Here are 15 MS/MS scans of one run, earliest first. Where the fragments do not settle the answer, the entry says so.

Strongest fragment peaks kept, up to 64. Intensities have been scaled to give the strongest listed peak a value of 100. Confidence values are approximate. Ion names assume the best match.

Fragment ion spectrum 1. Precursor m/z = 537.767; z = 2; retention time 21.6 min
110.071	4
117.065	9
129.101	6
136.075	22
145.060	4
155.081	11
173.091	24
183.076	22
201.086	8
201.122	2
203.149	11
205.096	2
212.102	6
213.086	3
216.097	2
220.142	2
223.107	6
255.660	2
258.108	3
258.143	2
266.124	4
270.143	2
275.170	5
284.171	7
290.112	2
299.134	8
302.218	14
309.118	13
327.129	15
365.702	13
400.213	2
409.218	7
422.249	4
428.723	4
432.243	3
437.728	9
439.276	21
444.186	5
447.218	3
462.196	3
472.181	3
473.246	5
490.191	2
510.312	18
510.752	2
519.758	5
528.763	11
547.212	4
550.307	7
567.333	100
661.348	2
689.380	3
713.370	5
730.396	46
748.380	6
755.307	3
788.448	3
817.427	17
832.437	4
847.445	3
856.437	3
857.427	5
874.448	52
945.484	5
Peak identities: {"y1 +R[+28.0313]": 203.149, "y2 +V": 302.218, "y3 +H": 439.276, "y4 +A": 510.312, "y5 +G": 567.333, "y5 2+": 284.171, "y6 +Y": 730.396, "y6 2+": 365.702, "y7 +S": 817.427, "y7 2+": 409.218, "y8 +G": 874.448, "y8 2+": 437.728, "y9 +A": 945.484, "y9 2+": 473.246, "b2 +EA": 201.086, "b3 +G": 258.108, "y3-NH3": 422.249, "y5-NH3": 550.307, "y6-NH3": 713.370, "y7-H2O 2+": 400.213, "y8-H2O": 856.437, "y8-NH3": 857.427, "y8-H2O 2+": 428.723, "b2-H2O": 183.076, "b4-H2O": 327.129, "b5-H2O": 490.191, "b6-H2O": 547.212, "b8-H2O": 755.307, "a2": 173.091, "parent-H2O 2+": 528.763, "int. GS-CO": 117.065, "int. GS": 145.060, "int. AGS": 216.097, "int. GAH": 266.124, "immonium H": 110.071, "immonium Y": 136.075}
Top hit: EAGSYGAHVR[+28.0313]
Reliability: 0.90
Molecular formula: C46H71N15O15
Calculated mass: 1073.5254 Da
Residues whose order the peaks leave open: none

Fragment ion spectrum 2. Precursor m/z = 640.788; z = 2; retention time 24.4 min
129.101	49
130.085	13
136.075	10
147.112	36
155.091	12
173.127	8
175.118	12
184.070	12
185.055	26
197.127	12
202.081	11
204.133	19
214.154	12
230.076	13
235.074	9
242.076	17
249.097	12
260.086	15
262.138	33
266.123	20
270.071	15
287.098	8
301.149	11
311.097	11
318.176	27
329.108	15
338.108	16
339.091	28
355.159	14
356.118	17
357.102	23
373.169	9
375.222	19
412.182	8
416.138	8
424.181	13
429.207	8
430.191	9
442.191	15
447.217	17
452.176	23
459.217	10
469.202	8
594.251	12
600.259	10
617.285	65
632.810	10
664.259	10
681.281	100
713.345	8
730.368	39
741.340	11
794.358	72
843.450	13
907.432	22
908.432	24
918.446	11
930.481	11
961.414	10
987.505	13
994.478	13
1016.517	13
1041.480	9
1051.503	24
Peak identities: {"y1 +K": 147.112, "y2 +G": 204.133, "y3 +N": 318.176, "y4 +E": 447.217, "y5 +M[+15.9949]": 594.251, "y6 +S": 681.281, "y7 +I": 794.358, "y9 +SL": 994.478, "y10 +G": 1051.503, "b2 +NN[+0.9840]": 230.076, "b3 +G": 287.098, "y1-H2O": 129.101, "y1-NH3": 130.085, "y3-NH3": 301.149, "y4-H2O": 429.207, "y4-NH3": 430.191, "y6-CH4SO": 617.285, "y6-NH3": 664.259, "y7-CH4SO": 730.368, "y8-CH4SO": 843.450, "y9-CH4SO": 930.481, "y10-CH4SO": 987.505, "b3-NH3": 270.071, "b4-H2O": 356.118, "b4-NH3": 357.102, "b5-H2O": 469.202, "a2": 202.081, "int. N[+0.9840]GS-H2O": 242.076, "int. N[+0.9840]GS": 260.086, "int. N[+0.9840]GSL": 373.169}
Top hit: NN[+0.9840]GSLISM[+15.9949]ENGK
Reliability: 0.85
Could also be: N[+0.9840]NGSLISM[+15.9949]ENGK (prob. 0.10)
Molecular formula: C50H85N15O22S
Calculated mass: 1279.5714 Da
Residues whose order the peaks leave open: N1-N2, S4-L5

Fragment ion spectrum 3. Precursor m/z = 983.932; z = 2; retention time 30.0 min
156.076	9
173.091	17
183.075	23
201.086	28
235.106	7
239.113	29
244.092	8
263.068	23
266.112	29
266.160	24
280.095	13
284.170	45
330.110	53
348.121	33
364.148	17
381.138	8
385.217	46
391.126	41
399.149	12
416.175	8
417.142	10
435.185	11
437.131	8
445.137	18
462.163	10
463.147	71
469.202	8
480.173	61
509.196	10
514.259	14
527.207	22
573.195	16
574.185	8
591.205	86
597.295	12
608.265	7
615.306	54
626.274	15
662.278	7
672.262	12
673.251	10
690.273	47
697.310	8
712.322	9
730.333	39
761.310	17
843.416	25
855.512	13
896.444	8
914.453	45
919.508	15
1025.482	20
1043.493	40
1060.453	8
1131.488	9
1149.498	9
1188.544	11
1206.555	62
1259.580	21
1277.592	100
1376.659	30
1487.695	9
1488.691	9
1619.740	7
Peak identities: {"y2 +HK": 284.170, "y3 +T": 385.217, "y4 +E": 514.259, "y5 +T": 615.306, "y6 +D": 730.333, "y7 +L": 843.416, "y8 +A": 914.453, "y9 +E": 1043.493, "y10 +Y": 1206.555, "y11 +A": 1277.592, "y12 +V": 1376.659, "y14 +DQ": 1619.740, "b2 +[+26.0157]-SS": 201.086, "b3 +M[+15.9949]": 348.121, "b4 +D": 463.147, "b5 +Q": 591.205, "b6 +V": 690.273, "b7 +A": 761.310, "y2-H2O": 266.160, "y5-H2O": 597.295, "y6-H2O": 712.322, "y8-H2O": 896.444, "y9-H2O": 1025.482, "y10-H2O": 1188.544, "y11-H2O": 1259.580, "y13-NH3": 1487.695, "b2-H2O": 183.075, "b3-H2O": 330.110, "b4-CH4SO": 399.149, "b4-H2O": 445.137, "b5-CH4SO": 527.207, "b5-H2O": 573.195, "b6-CH4SO": 626.274, "b6-H2O": 672.262, "b6-NH3": 673.251, "b7-CH4SO": 697.310, "b10-CH4SO": 1060.453, "a2": 173.091, "a6": 662.278, "int. AY": 235.106, "int. TH": 239.113, "int. DQ": 244.092, "int. M[+15.9949]D": 263.068, "int. AYE": 364.148, "int. M[+15.9949]DQ": 391.126, "int. AYEA": 435.185, "int. TETH": 469.202, "y13-NH3 isotope": 1488.691}
Top hit: [+26.0157]-SSM[+15.9949]DQVAYEALDTETHK
Reliability: 0.90
Calculated mass: 1965.8626 Da
Residues whose order the peaks leave open: S1-S2, H16-K17

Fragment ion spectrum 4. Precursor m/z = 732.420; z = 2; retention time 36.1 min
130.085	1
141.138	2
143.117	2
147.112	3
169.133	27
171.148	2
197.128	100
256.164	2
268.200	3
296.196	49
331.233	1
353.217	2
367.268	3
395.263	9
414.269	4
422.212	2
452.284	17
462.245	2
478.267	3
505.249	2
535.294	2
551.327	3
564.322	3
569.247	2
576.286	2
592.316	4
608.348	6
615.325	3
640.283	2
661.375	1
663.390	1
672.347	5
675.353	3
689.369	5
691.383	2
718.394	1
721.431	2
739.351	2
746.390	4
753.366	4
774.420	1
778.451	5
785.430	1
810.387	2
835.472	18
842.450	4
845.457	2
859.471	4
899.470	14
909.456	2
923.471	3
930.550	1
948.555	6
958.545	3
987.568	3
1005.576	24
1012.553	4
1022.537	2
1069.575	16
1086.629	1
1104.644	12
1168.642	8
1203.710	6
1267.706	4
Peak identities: {"y1 +K": 147.112, "y3 +AI": 331.233, "y4 +M[+15.9949]": 478.267, "y5 +H": 615.325, "y6 +G": 672.347, "y7 +L": 785.430, "y8 +G": 842.450, "y9 +G": 899.470, "y10 +L": 1012.553, "y11 +G": 1069.575, "y11 2+": 535.294, "y12 +V": 1168.642, "y13 +V": 1267.706, "b2 +[+26.0157]-VA": 197.128, "b3 +V": 296.196, "b4 +V": 395.263, "b5 +G": 452.284, "y1-NH3": 130.085, "y4-CH4SO": 414.269, "y5-CH4SO": 551.327, "y6-CH4SO": 608.348, "y7-CH4SO": 721.431, "y8-CH4SO": 778.451, "y9-CH4SO": 835.472, "y10-CH4SO": 948.555, "y11-CH4SO": 1005.576, "y12-CH4SO": 1104.644, "y13-CH4SO": 1203.710, "a2": 169.133, "a3": 268.200, "a4": 367.268, "int. VVG": 256.164}
Top hit: [+26.0157]-VAVVGLGGLGHM[+15.9949]AIK
Reliability: 0.90
Calculated mass: 1462.8330 Da
Residues whose order the peaks leave open: V1-A2, A13-I14

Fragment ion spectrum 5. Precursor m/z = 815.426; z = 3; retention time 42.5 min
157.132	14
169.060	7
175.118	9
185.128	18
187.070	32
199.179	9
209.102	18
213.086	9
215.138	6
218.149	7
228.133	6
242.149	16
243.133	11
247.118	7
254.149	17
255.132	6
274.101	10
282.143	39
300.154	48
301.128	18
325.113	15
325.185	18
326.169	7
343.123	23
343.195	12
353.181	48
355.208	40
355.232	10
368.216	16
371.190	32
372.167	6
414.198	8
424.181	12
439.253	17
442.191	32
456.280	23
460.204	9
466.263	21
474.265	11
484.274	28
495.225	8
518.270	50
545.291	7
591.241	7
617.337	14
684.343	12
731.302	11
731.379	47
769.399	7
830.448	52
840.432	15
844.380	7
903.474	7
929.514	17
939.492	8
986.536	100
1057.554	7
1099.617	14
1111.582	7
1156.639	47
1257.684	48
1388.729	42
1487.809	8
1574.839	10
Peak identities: {"y2 +AK": 218.149, "y3 +H": 355.208, "y4 +Y": 518.270, "y5 +V": 617.337, "y6 +N": 731.379, "y7 +V": 830.448, "y8 +V": 929.514, "y9 +G": 986.536, "y10 +I": 1099.617, "y11 +G": 1156.639, "y12 +T": 1257.684, "y13 +M": 1388.729, "y14 +V": 1487.809, "y15 +S": 1574.839, "b2 +EG": 187.070, "b3 +L": 300.154, "b4 +A": 371.190, "b5 +L": 484.274, "b8 +IN[+0.9840]G": 769.399, "b2-H2O": 169.060, "b3-H2O": 282.143, "b4-H2O": 353.181, "b5-H2O": 466.263, "a4": 343.195, "a5": 456.280, "int. LA-CO": 157.132, "int. LA": 185.128, "int. HA": 209.102, "int. GIG": 228.133, "int. GLA": 242.149, "int. N[+0.9840]GT": 274.101, "int. YH": 301.128, "int. GLAL": 355.232, "int. YHA": 372.167}
Top hit: EGLALIN[+0.9840]GTSVMTGIGVVNVYHAK
Reliability: 0.90
Molecular formula: C108H178N28O34S
Calculated mass: 2443.2781 Da
Residues whose order the peaks leave open: E1-G2, I6-G8, A23-K24

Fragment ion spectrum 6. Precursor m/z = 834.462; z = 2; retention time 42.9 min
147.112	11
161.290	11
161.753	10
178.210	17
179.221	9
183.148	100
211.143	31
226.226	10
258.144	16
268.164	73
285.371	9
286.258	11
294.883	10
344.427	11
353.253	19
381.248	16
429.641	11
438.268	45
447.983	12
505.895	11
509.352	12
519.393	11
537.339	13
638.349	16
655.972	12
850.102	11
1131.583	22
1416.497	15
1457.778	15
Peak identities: {"y1 +K": 147.112, "y5": 638.349, "y9": 1131.583, "y13": 1457.778, "b2 +[+26.0157]-AL": 211.143, "b3 +G": 268.164, "b4 +L": 381.248, "b5 +G": 438.268, "b6 +V": 537.339, "y2-NH3": 258.144, "a2": 183.148, "a4": 353.253}
Top hit: [+26.0157]-ALGLGVLGWHSYLQK
Reliability: 0.90
Calculated mass: 1666.9195 Da
Residues whose order the peaks leave open: A1-L2, L7-H10, S11-Q14

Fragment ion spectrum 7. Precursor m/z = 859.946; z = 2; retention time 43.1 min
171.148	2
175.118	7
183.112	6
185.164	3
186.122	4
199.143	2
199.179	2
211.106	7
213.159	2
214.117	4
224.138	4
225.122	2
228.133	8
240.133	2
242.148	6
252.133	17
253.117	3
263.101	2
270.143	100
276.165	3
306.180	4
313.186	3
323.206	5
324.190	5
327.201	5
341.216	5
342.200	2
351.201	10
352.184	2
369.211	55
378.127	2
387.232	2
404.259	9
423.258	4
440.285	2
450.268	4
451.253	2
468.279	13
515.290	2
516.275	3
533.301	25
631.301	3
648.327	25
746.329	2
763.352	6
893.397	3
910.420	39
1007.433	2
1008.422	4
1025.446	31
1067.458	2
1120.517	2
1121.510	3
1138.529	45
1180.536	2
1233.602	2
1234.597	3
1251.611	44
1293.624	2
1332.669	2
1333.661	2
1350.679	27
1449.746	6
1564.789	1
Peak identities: {"y1 +R": 175.118, "y2 +T": 276.165, "y3 +K": 404.259, "y4 +E": 533.301, "y5 +D": 648.327, "y6 +D": 763.352, "y7 +F": 910.420, "y8 +D": 1025.446, "y9 +L": 1138.529, "y10 +I": 1251.611, "y11 +V": 1350.679, "y12 +V": 1449.746, "b2 +[+42.0106]-LN": 270.143, "b3 +V": 369.211, "b4 +V": 468.279, "y3-NH3": 387.232, "y4-H2O": 515.290, "y4-NH3": 516.275, "y5-NH3": 631.301, "y6-NH3": 746.329, "y7-NH3": 893.397, "y8-H2O": 1007.433, "y8-NH3": 1008.422, "y9-H2O": 1120.517, "y9-NH3": 1121.510, "y10-H2O": 1233.602, "y10-NH3": 1234.597, "y11-H2O": 1332.669, "y11-NH3": 1333.661, "b2-H2O": 252.133, "b2-NH3": 253.117, "b3-H2O": 351.201, "b3-NH3": 352.184, "b4-H2O": 450.268, "b4-NH3": 451.253, "a2": 242.148, "a3": 341.216, "a4": 440.285, "int. VV-CO": 171.148, "int. VI-CO": 185.164, "int. NV-CO": 186.122, "int. VV": 199.143, "int. VI": 213.159, "int. NV": 214.117, "int. DF": 263.101, "int. NVV": 313.186, "int. ILD": 342.200, "int. DFD": 378.127}
Top hit: [+42.0106]-LNVVILDFDDEKTR
Reliability: 0.80

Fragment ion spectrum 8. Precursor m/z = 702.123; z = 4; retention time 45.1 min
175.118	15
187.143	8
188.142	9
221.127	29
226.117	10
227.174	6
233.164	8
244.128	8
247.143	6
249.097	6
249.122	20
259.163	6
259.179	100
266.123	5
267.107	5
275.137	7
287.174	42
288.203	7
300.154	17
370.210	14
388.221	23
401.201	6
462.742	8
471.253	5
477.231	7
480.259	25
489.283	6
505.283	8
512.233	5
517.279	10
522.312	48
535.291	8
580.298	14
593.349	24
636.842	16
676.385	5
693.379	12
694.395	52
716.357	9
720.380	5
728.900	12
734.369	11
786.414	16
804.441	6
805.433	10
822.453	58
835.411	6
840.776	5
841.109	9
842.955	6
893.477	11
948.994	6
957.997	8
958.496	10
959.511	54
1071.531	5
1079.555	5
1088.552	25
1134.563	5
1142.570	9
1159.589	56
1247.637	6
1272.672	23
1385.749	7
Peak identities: {"y1 +R": 175.118, "y2 +L": 288.203, "y4 +PH": 522.312, "y5 +A": 593.349, "y6 +T": 694.395, "y7 +Q": 822.453, "y8 +H": 959.511, "y8 2+": 480.259, "y9 +E": 1088.552, "y10 +A": 1159.589, "y10 2+": 580.298, "y11 +I": 1272.672, "y11 2+": 636.842, "y12 +L": 1385.749, "y12 2+": 693.379, "y13 2+ +A": 728.900, "y14 2+ +D": 786.414, "y15 2+ +I": 842.955, "y16 2+ +T": 893.477, "y17 2+ +E": 957.997, "y19 2+ +DK": 1079.555, "b2 +[+26.0157]-IF": 287.174, "b3 +T": 388.221, "b4 +F": 535.291, "y4-NH3": 505.283, "y6-H2O": 676.385, "y7-H2O": 804.441, "y7-NH3": 805.433, "y8-H2O 2+": 471.253, "y9-NH3": 1071.531, "y10-NH3": 1142.570, "y17-H2O 2+": 948.994, "b3-H2O": 370.210, "b4-H2O": 517.279, "a2": 259.179, "int. FT-CO": 221.127, "int. LI": 227.174, "int. DK": 244.128, "int. EH-H2O": 249.097, "int. FT": 249.122, "int. HQ": 266.123, "int. EH": 267.107, "int. IDA": 300.154, "int. TIDA": 401.201, "int. TFLD": 477.231, "y17 2+ isotope": 958.496}
Top hit: [+26.0157]-IFTFLDKETIDALIAEHQTAPHLR
Reliability: 0.85
Calculated mass: 2804.4861 Da
Residues whose order the peaks leave open: I1-F2, D6-K7, P21-H22

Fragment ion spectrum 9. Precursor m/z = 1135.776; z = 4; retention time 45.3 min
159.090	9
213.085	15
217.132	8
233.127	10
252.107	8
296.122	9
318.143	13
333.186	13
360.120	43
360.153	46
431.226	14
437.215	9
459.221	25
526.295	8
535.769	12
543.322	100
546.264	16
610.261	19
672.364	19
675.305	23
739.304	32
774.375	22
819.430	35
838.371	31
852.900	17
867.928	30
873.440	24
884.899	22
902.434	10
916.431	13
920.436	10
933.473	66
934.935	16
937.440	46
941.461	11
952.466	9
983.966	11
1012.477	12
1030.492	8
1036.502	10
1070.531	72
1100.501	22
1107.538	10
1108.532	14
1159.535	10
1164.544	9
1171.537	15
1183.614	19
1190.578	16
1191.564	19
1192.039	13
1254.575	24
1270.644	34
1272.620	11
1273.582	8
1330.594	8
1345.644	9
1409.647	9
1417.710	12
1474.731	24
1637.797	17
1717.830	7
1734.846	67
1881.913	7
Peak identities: {"y3 +TGR": 333.186, "y5 +PI": 543.322, "y6 +E": 672.364, "y7 +F": 819.430, "y8 +N": 933.473, "y9 +H": 1070.531, "y9 2+": 535.769, "y10 +I": 1183.614, "y11 +S": 1270.644, "y12 +F": 1417.710, "y13 +G": 1474.731, "y14 +Y": 1637.797, "y15 +P": 1734.846, "y15 2+": 867.928, "y16 +F": 1881.913, "y16 2+": 941.461, "y19 2+ +GYN": 1108.532, "b2 +[+26.0157]-EG": 213.085, "b3 +M[+15.9949]": 360.120, "b5 +IH": 610.261, "b6 +E": 739.304, "b7 +V": 838.371, "b8 +V": 937.440, "b9 +Y": 1100.501, "b10 +A": 1171.537, "b12 +TH": 1409.647, "b15 2+ +PFD": 884.899, "b17 2+ +VV": 983.966, "b18 2+ +G": 1012.477, "y5-NH3": 526.295, "y15-NH3": 1717.830, "b3-CH4SO": 296.122, "b5-CH4SO": 546.264, "b6-CH4SO": 675.305, "b7-CH4SO": 774.375, "b8-CH4SO": 873.440, "b9-CH4SO": 1036.502, "b10-CH4SO": 1107.538, "b11-H2O": 1254.575, "b12-CH4SO": 1345.644, "int. HN": 252.107, "int. PYG": 318.143, "int. PFD": 360.153, "int. PFDV": 459.221, "immonium W": 159.090}
Top hit: [+26.0157]-EGM[+15.9949]IHEVVYATHPFDVVGWDGYNFPYGFSIHNFEPITGR
Reliability: 0.90
Calculated mass: 4539.1059 Da
Residues whose order the peaks leave open: E1-G2, I4-H5, T11-H12, P13-D15, W19-D20, G21-N23, P35-I36, T37-R39

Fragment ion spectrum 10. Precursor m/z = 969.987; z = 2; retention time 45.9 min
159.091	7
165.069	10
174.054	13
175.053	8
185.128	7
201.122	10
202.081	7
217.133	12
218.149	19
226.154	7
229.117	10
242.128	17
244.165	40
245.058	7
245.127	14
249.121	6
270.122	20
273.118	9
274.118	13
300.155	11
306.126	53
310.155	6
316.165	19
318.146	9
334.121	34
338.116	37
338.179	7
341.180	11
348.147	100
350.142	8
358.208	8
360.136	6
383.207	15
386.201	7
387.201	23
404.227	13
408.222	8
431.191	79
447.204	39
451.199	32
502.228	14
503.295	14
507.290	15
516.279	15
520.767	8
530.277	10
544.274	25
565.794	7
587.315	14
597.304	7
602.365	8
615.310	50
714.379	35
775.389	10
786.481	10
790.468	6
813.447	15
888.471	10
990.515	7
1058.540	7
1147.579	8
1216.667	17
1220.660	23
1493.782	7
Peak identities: no assignments
Top hit: no confident match

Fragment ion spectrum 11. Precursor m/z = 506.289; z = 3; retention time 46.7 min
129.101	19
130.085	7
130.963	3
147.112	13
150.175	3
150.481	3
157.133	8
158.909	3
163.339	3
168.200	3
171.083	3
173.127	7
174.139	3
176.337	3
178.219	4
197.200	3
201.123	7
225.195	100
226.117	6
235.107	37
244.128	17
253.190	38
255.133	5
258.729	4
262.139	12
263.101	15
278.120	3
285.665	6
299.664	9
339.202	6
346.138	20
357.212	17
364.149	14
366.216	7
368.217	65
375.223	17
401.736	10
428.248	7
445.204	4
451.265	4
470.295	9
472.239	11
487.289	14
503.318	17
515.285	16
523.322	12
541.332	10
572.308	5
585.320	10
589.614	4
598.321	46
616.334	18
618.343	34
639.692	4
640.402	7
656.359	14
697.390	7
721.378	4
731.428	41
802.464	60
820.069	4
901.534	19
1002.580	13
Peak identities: {"y1 +K": 147.112, "y2 +D": 262.139, "y3 +L": 375.223, "y4 +K": 503.318, "y5 +D": 618.343, "y6 +L": 731.428, "y6 2+": 366.216, "y7 +A": 802.464, "y7 2+": 401.736, "y8 +V": 901.534, "y8 2+": 451.265, "y9 +T": 1002.580, "b2 +[+26.0157]-LI": 253.190, "b3 +D": 368.217, "b4 +F": 515.285, "b5 +T": 616.334, "y1-H2O": 129.101, "y1-NH3": 130.085, "y2-H2O": 244.128, "y3-H2O": 357.212, "b5-H2O": 598.321, "b6-H2O": 697.390, "a2": 225.195, "a4": 487.289, "int. TV-CO": 173.127, "int. TV": 201.123, "int. DF-CO": 235.107, "int. DF": 263.101, "int. DFT-H2O": 346.138, "int. DFT": 364.149, "int. ALDK": 428.248, "int. LDKL": 470.295, "int. DKLD": 472.239}
Top hit: [+26.0157]-LIDFTVALDKLDK
Reliability: 0.90
Calculated mass: 1515.8548 Da
Residues whose order the peaks leave open: L1-I2

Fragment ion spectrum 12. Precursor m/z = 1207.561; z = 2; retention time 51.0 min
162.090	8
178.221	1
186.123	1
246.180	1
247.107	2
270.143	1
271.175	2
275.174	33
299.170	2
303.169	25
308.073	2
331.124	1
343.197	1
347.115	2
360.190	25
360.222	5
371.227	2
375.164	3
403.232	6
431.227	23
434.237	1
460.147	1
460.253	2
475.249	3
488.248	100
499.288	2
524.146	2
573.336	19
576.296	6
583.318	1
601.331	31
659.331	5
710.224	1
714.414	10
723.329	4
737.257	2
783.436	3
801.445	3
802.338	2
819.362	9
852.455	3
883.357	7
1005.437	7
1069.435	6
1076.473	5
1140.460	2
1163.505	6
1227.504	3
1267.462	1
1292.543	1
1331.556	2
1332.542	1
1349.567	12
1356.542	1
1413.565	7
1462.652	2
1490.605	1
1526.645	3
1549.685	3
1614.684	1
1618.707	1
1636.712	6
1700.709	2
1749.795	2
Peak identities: {"y2 +VK": 246.180, "y3 +N": 360.222, "y4 +D": 475.249, "y5 +T": 576.296, "y6 +M[+15.9949]": 723.329, "y7 +C[+57.0215]": 883.357, "y8 +W": 1069.435, "y10 +SA": 1227.504, "y11 +E": 1356.542, "y12 +G": 1413.565, "y13 +I": 1526.645, "y15 +SS": 1700.709, "b2 +[+26.0157]-IY": 303.169, "b3 +G": 360.190, "b4 +A": 431.227, "b5 +G": 488.248, "b6 +L": 601.331, "b7 +L": 714.414, "b8 +S": 801.445, "y3-NH3": 343.197, "y6-CH4SO": 659.331, "y7-CH4SO": 819.362, "y8-CH4SO": 1005.437, "y9-CH4SO": 1076.473, "y10-CH4SO": 1163.505, "y11-CH4SO": 1292.543, "y12-CH4SO": 1349.567, "y13-CH4SO": 1462.652, "y14-CH4SO": 1549.685, "y15-CH4SO": 1636.712, "y16-CH4SO": 1749.795, "b6-H2O": 583.318, "b8-H2O": 783.436, "a2": 275.174, "a4": 403.232, "a5": 460.253, "a6": 573.336, "int. GAGL": 299.170, "int. C[+57.0215]M[+15.9949]": 308.073, "int. TDN": 331.124, "int. WC[+57.0215]": 347.115, "int. GLLS": 371.227, "int. C[+57.0215]M[+15.9949]TD": 524.146}
Top hit: [+26.0157]-IYGAGLLSSIGESAWC[+57.0215]M[+15.9949]TDNVK
Reliability: 0.90
Calculated mass: 2413.1294 Da
Residues whose order the peaks leave open: I1-Y2, S13-A14, V21-K22

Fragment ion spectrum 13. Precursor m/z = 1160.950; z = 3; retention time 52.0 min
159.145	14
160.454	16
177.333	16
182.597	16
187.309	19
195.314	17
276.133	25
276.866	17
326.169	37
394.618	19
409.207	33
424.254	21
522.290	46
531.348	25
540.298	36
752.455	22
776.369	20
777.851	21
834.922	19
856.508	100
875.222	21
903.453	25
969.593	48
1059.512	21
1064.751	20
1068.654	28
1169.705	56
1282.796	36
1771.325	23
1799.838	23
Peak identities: {"y5": 531.348, "y8 +PVE": 856.508, "y9 +L": 969.593, "y10 +V": 1068.654, "y11 +T": 1169.705, "y12 +L": 1282.796, "b2 +KM[+15.9949]": 276.133, "b8-CH4SO": 903.453, "int. PVE": 326.169, "int. PVETI": 540.298}
Top hit: KM[+15.9949]EFDTAKN[+0.9840]GTIGLESAFGALLTVLPVETIVAK
Reliability: 0.60

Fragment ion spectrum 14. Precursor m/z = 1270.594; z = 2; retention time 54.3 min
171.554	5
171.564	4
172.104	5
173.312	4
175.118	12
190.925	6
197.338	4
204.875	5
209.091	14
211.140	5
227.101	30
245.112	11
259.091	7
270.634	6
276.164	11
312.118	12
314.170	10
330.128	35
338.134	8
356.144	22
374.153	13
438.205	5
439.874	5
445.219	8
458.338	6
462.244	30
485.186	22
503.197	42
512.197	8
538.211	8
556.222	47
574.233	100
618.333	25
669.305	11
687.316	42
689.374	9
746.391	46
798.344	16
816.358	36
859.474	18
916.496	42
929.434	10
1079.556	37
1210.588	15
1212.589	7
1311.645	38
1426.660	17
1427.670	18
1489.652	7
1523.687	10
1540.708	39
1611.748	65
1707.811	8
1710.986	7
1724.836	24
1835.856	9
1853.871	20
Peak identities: {"y1 +R": 175.118, "y2 +T": 276.164, "y3 +W": 462.244, "y5 +GV": 618.333, "y6 +A": 689.374, "y7 +G": 746.391, "y8 +L": 859.474, "y9 +G": 916.496, "y10 +Y": 1079.556, "y11 +M": 1210.588, "y12 +T": 1311.645, "y13 +D": 1426.660, "y14 +N": 1540.708, "y15 +A": 1611.748, "y16 +I": 1724.836, "y17 +E": 1853.871, "b2 +[+42.0106]-TT": 245.112, "b3 +E": 374.153, "b4 +E": 503.197, "b5 +A": 574.233, "b6 +I": 687.316, "b7 +E": 816.358, "b8 +I": 929.434, "y3-NH3": 445.219, "y14-NH3": 1523.687, "y16-NH3": 1707.811, "y17-H2O": 1835.856, "b2-H2O": 227.101, "b3-H2O": 356.144, "b4-H2O": 485.186, "b5-H2O": 556.222, "b6-H2O": 669.305, "b7-H2O": 798.344, "int. EE": 259.091, "int. EEA-H2O": 312.118, "int. EAI": 314.170, "int. EEA": 330.128, "y13 isotope": 1427.670}
Top hit: [+42.0106]-TTEEAIEIANDTMYGLGAGVWTR
Reliability: 0.90
Molecular formula: C110H170N28O39S
Calculated mass: 2539.1901 Da
Residues whose order the peaks leave open: T1-T2, G19-V20

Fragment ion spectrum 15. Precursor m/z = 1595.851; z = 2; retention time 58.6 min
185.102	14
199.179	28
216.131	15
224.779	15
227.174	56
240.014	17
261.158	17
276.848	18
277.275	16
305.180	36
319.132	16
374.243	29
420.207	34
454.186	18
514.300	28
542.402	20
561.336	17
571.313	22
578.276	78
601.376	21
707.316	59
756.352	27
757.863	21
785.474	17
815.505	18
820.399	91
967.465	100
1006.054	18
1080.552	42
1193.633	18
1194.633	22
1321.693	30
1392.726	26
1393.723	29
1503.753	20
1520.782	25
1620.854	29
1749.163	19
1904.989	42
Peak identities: {"y3 +ASK": 305.180, "y4 +D": 420.207, "y6 +SA": 578.276, "y7 +E": 707.316, "y8 +L": 820.399, "y9 +F": 967.465, "y10 +L": 1080.552, "y11 +L": 1193.633, "y12 +Q": 1321.693, "y13 +A": 1392.726, "y14 +Q": 1520.782, "b2 +II": 227.174, "b3 +F": 374.243, "b8": 815.505, "y2-H2O": 216.131, "y14-NH3": 1503.753, "a2": 199.179, "int. IF": 261.158, "y11 isotope": 1194.633, "y13 isotope": 1393.723}
Top hit: IIFLGTGIDDQIANVVQAQLLFLESADASK at M+1
Reliability: 0.65
Could also be: IIFLGTGIDDQIAN[+0.9840]VVQAQLLFLESADASK (prob. 0.20)

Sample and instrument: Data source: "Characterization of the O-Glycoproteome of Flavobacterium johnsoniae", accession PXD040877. Source organism: Flavobacterium johnsoniae UW101. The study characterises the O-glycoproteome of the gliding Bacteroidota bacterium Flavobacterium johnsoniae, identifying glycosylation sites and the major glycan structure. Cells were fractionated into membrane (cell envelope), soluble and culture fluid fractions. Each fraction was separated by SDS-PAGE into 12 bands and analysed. Experimental condition: strain: UW101; material: soluble fraction; extract: SDS-PAGE gel bands, trypsin digest. Digestion protease: trypsin. These spectra were measured on Orbitrap Fusion Lumos.